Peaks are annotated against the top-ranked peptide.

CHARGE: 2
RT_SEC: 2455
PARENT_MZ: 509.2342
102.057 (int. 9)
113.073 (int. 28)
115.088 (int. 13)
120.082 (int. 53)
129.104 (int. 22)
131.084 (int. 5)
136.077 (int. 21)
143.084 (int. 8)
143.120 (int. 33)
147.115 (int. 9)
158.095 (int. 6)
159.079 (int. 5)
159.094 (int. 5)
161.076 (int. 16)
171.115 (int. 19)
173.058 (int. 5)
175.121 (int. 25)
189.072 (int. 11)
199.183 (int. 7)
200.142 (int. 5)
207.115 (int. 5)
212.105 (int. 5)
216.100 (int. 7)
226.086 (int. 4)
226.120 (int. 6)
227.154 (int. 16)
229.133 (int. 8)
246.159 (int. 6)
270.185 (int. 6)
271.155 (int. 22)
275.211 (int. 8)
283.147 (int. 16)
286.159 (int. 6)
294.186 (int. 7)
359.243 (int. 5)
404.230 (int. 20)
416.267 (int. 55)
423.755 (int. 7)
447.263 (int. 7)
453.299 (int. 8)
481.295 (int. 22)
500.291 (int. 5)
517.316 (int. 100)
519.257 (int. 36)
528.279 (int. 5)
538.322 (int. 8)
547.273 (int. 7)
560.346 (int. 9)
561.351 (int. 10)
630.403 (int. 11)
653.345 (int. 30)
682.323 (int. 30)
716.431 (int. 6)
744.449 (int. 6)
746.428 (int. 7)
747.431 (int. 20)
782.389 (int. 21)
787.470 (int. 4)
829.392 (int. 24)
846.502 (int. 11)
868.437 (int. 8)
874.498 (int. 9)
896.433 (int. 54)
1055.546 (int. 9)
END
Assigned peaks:
ion	m/z
y1	175.121
y4	404.230
y5	519.257
y6	682.323
y7	829.392
b2	189.072
y1-NH3	158.095
a2	161.076
immonium F	120.082
immonium Y	136.077
Putative IDs:
1) GMFYDATGR, probability 99%
Molecular formula: C44H64N12O14S; Theoretical neutral mass: 1016.4386 Da; Precursor mass error: +15.0 ppm; Intensity explained: 25%; Cleavages seen: 5 of 8; Observed mass: 1016.454 Da
Probable second peptide in the scan: GIVWIGDKK, 2+, precursor 508.31. Ions: y1 147.115, b2 171.115, b3 270.185, y2 275.211, y4 447.263, y5 560.346, y6 746.428

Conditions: The sample: material: bacterial cells; medium: meat simulation medium; time: exponential growth phase. The digesting enzyme was trypsin. The mass spectrometer used was Q Exactive HF-X, with HCD as the fragmentation method.